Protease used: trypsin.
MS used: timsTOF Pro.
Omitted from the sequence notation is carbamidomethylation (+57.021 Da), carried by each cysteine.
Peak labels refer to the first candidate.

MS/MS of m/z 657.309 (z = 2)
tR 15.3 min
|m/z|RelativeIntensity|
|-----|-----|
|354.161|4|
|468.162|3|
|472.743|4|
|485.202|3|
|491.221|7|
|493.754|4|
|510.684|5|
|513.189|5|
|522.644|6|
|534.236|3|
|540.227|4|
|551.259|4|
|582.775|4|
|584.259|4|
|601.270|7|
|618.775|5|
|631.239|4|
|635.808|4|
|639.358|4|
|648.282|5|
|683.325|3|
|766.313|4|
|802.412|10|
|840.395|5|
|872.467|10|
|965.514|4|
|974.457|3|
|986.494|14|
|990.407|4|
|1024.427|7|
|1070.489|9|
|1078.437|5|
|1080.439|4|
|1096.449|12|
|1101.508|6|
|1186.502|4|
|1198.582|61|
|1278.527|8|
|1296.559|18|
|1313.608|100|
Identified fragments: y7 872.467, y8 +N 986.494, y8²⁺ 493.754, y9 +D 1101.508, y9²⁺ 551.259, y10 +P 1198.582, b5 513.189, b9 1096.449, b10²⁺ +A 584.259, b9-H2O 1078.437, b9-NH3²⁺ 540.227, precursor 1313.608
ID: DPDNAYRYTAK (99%)
Mods: none | Chemical formula: C57H84N16O20 | Theoretical neutral mass: 1312.6048 Da | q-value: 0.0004